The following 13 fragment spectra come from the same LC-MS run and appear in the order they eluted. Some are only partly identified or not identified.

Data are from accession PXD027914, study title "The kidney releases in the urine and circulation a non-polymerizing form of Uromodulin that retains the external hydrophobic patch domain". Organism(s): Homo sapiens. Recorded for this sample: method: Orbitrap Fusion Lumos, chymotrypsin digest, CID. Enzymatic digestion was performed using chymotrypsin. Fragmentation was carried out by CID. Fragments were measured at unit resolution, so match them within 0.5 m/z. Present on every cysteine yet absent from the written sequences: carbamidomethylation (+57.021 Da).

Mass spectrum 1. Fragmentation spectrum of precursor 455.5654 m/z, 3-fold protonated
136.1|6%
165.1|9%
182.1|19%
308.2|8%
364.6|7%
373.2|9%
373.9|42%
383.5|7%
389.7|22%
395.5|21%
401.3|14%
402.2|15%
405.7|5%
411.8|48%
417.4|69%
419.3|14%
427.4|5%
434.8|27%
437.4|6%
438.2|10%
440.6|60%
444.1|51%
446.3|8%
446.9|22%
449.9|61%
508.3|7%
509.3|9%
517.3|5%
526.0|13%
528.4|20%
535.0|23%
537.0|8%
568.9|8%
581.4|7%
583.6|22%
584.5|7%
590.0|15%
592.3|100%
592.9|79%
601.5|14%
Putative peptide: none found

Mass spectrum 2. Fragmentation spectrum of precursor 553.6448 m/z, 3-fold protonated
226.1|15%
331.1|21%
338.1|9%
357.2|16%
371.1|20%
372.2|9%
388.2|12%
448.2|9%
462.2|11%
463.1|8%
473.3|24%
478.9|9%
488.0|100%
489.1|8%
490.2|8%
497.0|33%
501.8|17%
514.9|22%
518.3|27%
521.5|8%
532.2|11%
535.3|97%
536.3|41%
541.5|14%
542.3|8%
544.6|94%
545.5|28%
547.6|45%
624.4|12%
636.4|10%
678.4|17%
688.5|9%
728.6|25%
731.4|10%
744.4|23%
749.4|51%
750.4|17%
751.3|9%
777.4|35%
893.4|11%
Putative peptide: no reliable match

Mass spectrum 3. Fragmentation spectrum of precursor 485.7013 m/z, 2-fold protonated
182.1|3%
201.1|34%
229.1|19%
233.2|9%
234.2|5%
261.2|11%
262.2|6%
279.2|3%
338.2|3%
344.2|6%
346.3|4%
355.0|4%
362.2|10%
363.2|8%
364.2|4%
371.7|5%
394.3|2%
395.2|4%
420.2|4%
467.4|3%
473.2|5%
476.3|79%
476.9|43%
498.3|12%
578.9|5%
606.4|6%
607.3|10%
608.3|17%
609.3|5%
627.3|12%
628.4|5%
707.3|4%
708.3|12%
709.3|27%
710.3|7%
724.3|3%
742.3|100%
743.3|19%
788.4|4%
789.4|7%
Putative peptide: DIDECRY
ID confidence: 0.95
Matched peaks:
182.1|3% "y1"
201.1|34% "a2"
229.1|19% "b2"
233.2|9% "?"
234.2|5% "?"
261.2|11% "?"
262.2|6% "?"
279.2|3% "?"
338.2|3% "y2"
344.2|6% "b3"
346.3|4% "?"
355.0|4% "?"
362.2|10% "?"
363.2|8% "?"
364.2|4% "?"
371.7|5% "y5 2+"
394.3|2% "?"
395.2|4% "?"
420.2|4% "?"
467.4|3% "?"
473.2|5% "b4"
476.3|79% "precursor-H2O 2+"
476.9|43% "?"
498.3|12% "y3"
578.9|5% "?"
606.4|6% "?"
607.3|10% "?"
608.3|17% "?"
609.3|5% "?"
627.3|12% "y4"
628.4|5% "y4 M+1"
707.3|4% "?"
708.3|12% "?"
709.3|27% "?"
710.3|7% "?"
724.3|3% "y5-H2O"
742.3|100% "y5"
743.3|19% "y5 M+1"
788.4|4% "?"
789.4|7% "b6"

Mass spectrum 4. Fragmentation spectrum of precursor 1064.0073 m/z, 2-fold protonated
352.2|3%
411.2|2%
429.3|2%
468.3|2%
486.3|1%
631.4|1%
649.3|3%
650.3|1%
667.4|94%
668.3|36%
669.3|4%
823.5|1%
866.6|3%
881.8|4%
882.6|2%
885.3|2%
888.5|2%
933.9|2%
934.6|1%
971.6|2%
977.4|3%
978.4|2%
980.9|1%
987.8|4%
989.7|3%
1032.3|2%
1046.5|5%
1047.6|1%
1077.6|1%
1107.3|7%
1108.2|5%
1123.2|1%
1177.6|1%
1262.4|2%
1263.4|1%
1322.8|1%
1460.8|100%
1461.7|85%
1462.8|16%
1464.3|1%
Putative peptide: unknown

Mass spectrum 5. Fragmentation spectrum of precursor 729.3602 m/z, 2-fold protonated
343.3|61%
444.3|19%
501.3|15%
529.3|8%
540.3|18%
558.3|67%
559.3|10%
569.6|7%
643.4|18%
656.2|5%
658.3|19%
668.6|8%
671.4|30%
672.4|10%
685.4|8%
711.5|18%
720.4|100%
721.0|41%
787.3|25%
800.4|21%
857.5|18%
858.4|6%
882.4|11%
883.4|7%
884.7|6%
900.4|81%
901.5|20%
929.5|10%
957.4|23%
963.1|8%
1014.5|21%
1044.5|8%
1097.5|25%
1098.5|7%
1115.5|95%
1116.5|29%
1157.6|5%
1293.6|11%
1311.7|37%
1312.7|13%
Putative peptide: TAQLDEELGGTPVQ
ID confidence: 0.90
Matched peaks:
343.3|61% "y3"
444.3|19% "y4"
501.3|15% "y5"
529.3|8% "b5"
540.3|18% "y6-H2O"
558.3|67% "y6"
559.3|10% "y6 M+1"
569.6|7% "?"
643.4|18% "?"
656.2|5% "?"
658.3|19% "b6"
668.6|8% "?"
671.4|30% "y7"
672.4|10% "y7 M+1"
685.4|8% "?"
711.5|18% "?"
720.4|100% "precursor-H2O 2+"
721.0|41% "?"
787.3|25% "b7"
800.4|21% "y8"
857.5|18% "?"
858.4|6% "?"
882.4|11% "b8-H2O"
883.4|7% "?"
884.7|6% "?"
900.4|81% "b8"
901.5|20% "b8 M+1"
929.5|10% "y9"
957.4|23% "b9"
963.1|8% "?"
1014.5|21% "b10"
1044.5|8% "y10"
1097.5|25% "b11-H2O"
1098.5|7% "?"
1115.5|95% "b11"
1116.5|29% "b11 M+1"
1157.6|5% "y11"
1293.6|11% "b13-H2O"
1311.7|37% "b13"
1312.7|13% "b13 M+1"

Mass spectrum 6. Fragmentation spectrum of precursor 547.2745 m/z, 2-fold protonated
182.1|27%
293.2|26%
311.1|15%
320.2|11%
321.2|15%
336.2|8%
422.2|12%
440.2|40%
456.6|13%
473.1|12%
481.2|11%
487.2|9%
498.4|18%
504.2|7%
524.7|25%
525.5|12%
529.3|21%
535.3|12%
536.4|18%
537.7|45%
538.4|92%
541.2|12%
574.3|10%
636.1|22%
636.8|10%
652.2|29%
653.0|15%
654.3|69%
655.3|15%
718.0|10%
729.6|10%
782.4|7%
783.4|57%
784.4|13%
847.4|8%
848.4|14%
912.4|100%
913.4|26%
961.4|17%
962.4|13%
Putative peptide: (-17.03)-QISKTIEEY
ID confidence: 0.98
Matched peaks:
182.1|27% "y1"
293.2|26% "y2-H2O"
311.1|15% "y2"
320.2|11% "?"
321.2|15% "?"
336.2|8% "?"
422.2|12% "b4-H2O"
440.2|40% "b4 or y3"
456.6|13% "?"
473.1|12% "?"
481.2|11% "?"
487.2|9% "?"
498.4|18% "?"
504.2|7% "?"
524.7|25% "?"
525.5|12% "?"
529.3|21% "?"
535.3|12% "?"
536.4|18% "?"
537.7|45% "?"
538.4|92% "precursor-H2O 2+"
541.2|12% "b5"
574.3|10% "?"
636.1|22% "?"
636.8|10% "?"
652.2|29% "?"
653.0|15% "?"
654.3|69% "y5 or b6"
655.3|15% "?"
718.0|10% "?"
729.6|10% "?"
782.4|7% "y6"
783.4|57% "b7"
784.4|13% "b7 M+1"
847.4|8% "?"
848.4|14% "?"
912.4|100% "b8"
913.4|26% "b8 M+1"
961.4|17% "?"
962.4|13% "?"

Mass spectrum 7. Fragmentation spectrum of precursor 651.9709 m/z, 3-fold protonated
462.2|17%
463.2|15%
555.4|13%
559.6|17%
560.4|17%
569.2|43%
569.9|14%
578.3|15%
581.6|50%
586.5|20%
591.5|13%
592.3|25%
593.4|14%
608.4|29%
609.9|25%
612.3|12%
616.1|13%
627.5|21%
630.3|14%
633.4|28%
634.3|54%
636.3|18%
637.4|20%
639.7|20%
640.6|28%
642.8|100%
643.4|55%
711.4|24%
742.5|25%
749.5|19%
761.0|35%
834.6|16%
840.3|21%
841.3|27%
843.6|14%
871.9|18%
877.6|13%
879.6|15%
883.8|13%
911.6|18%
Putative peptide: unidentified

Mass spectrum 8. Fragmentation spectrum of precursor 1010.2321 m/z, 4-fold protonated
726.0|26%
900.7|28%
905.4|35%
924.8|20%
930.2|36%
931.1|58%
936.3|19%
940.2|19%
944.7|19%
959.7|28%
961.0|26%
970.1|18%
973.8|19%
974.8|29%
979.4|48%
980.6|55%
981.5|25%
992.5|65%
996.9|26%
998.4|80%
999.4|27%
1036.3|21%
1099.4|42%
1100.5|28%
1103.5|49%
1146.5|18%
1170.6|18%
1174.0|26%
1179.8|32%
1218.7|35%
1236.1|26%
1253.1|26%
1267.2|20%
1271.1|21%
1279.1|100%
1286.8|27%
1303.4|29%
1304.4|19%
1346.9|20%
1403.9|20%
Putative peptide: not identified

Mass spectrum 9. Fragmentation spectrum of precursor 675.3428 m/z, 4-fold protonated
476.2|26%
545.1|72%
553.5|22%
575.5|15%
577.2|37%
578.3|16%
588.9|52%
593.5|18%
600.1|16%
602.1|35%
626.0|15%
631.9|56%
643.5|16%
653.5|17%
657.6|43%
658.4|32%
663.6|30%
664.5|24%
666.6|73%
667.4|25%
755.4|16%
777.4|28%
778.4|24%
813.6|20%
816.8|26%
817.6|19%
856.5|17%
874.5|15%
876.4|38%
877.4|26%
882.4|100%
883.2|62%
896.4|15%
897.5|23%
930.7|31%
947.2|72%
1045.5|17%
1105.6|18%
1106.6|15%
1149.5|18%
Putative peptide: no confident match

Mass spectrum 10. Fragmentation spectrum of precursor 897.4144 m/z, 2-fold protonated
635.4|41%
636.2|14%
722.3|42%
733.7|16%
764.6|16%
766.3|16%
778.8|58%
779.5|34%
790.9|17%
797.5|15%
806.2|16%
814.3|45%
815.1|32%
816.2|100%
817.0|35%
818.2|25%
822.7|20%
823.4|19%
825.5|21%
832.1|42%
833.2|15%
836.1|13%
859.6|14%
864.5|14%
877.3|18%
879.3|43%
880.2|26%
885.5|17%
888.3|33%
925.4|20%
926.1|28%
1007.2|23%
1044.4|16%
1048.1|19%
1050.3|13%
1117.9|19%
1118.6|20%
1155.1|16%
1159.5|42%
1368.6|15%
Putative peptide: VNVLDCNDNDPKFML
ID confidence: 0.99
Matched peaks:
635.4|41% "y5"
636.2|14% "y5 M+1"
722.3|42% "?"
733.7|16% "?"
764.6|16% "?"
766.3|16% "?"
778.8|58% "?"
779.5|34% "?"
790.9|17% "y13 2+"
797.5|15% "b7-H2O"
806.2|16% "?"
814.3|45% "?"
815.1|32% "?"
816.2|100% "?"
817.0|35% "?"
818.2|25% "?"
822.7|20% "?"
823.4|19% "?"
825.5|21% "?"
832.1|42% "b14 2+"
833.2|15% "?"
836.1|13% "?"
859.6|14% "?"
864.5|14% "y7"
877.3|18% "?"
879.3|43% "?"
880.2|26% "?"
885.5|17% "?"
888.3|33% "precursor-H2O 2+"
925.4|20% "?"
926.1|28% "?"
1007.2|23% "?"
1044.4|16% "b9"
1048.1|19% "?"
1050.3|13% "?"
1117.9|19% "?"
1118.6|20% "?"
1155.1|16% "?"
1159.5|42% "b10"
1368.6|15% "y11"

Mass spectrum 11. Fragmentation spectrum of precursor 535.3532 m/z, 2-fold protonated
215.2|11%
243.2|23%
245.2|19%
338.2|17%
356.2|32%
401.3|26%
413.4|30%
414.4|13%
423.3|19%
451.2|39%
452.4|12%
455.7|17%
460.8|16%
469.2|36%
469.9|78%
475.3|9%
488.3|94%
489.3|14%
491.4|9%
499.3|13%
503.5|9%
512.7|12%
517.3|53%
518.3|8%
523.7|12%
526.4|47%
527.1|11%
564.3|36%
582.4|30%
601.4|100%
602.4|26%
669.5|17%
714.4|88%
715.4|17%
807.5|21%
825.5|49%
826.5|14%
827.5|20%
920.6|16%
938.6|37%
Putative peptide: ELIIISRLL
ID confidence: 0.99
Matched peaks:
215.2|11% "a2"
243.2|23% "b2"
245.2|19% "y2"
338.2|17% "b3-H2O"
356.2|32% "b3"
401.3|26% "y3"
413.4|30% "b7 2+"
414.4|13% "?"
423.3|19% "?"
451.2|39% "b4-H2O"
452.4|12% "b4-H2O M+1"
455.7|17% "?"
460.8|16% "?"
469.2|36% "b4"
469.9|78% "b8 2+"
475.3|9% "?"
488.3|94% "y4"
489.3|14% "y4 M+1"
491.4|9% "?"
499.3|13% "?"
503.5|9% "?"
512.7|12% "?"
517.3|53% "?"
518.3|8% "?"
523.7|12% "?"
526.4|47% "precursor-H2O 2+"
527.1|11% "?"
564.3|36% "b5-H2O"
582.4|30% "b5"
601.4|100% "y5"
602.4|26% "y5 M+1"
669.5|17% "b6"
714.4|88% "y6"
715.4|17% "y6 M+1"
807.5|21% "b7-H2O"
825.5|49% "b7"
826.5|14% "b7 M+1"
827.5|20% "y7"
920.6|16% "b8-H2O"
938.6|37% "b8"

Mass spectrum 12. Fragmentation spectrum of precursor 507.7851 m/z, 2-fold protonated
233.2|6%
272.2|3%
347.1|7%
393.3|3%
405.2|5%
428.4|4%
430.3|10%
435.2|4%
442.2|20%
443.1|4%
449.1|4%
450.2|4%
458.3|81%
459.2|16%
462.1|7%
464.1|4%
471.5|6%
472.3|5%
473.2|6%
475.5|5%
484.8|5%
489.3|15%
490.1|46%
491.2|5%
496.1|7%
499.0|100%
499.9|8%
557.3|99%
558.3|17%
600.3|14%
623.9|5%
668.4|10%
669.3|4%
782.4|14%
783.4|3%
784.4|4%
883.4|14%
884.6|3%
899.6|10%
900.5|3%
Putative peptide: TGLWPINTL
ID confidence: 0.95
Matched peaks:
233.2|6% "y2"
272.2|3% "b3"
347.1|7% "y3"
393.3|3% "?"
405.2|5% "?"
428.4|4% "?"
430.3|10% "a4"
435.2|4% "?"
442.2|20% "y4-H2O"
443.1|4% "y4-H2O M+1"
449.1|4% "?"
450.2|4% "?"
458.3|81% "b4"
459.2|16% "b4 M+1"
462.1|7% "?"
464.1|4% "?"
471.5|6% "?"
472.3|5% "?"
473.2|6% "?"
475.5|5% "?"
484.8|5% "?"
489.3|15% "?"
490.1|46% "?"
491.2|5% "?"
496.1|7% "?"
499.0|100% "precursor-H2O 2+"
499.9|8% "?"
557.3|99% "y5"
558.3|17% "y5 M+1"
600.3|14% "?"
623.9|5% "?"
668.4|10% "b6"
669.3|4% "b6 M+1"
782.4|14% "b7"
783.4|3% "b7 M+1"
784.4|4% "?"
883.4|14% "b8"
884.6|3% "b8 M+1"
899.6|10% "?"
900.5|3% "?"

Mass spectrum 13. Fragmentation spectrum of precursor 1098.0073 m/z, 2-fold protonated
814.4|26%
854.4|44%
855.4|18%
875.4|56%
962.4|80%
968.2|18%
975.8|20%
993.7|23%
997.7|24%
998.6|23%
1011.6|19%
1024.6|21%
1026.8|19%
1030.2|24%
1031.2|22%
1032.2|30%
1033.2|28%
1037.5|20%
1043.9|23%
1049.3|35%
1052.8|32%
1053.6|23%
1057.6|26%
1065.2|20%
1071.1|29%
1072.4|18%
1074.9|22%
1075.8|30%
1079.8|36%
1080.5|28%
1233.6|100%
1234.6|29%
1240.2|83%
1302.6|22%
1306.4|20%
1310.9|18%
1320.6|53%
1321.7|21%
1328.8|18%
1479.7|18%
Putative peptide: (-17.03)-QIHQENMGQALSPDMLATDL
ID confidence: 0.90
Matched peaks:
814.4|26% "?"
854.4|44% "?"
855.4|18% "?"
875.4|56% "y8"
962.4|80% "y9"
968.2|18% "?"
975.8|20% "?"
993.7|23% "?"
997.7|24% "?"
998.6|23% "?"
1011.6|19% "?"
1024.6|21% "?"
1026.8|19% "?"
1030.2|24% "?"
1031.2|22% "?"
1032.2|30% "?"
1033.2|28% "?"
1037.5|20% "?"
1043.9|23% "?"
1049.3|35% "b9"
1052.8|32% "?"
1053.6|23% "?"
1057.6|26% "?"
1065.2|20% "?"
1071.1|29% "?"
1072.4|18% "?"
1074.9|22% "?"
1075.8|30% "?"
1079.8|36% "?"
1080.5|28% "?"
1233.6|100% "b11"
1234.6|29% "b11 M+1"
1240.2|83% "?"
1302.6|22% "b12-H2O"
1306.4|20% "?"
1310.9|18% "?"
1320.6|53% "b12"
1321.7|21% "b12 M+1"
1328.8|18% "?"
1479.7|18% "?"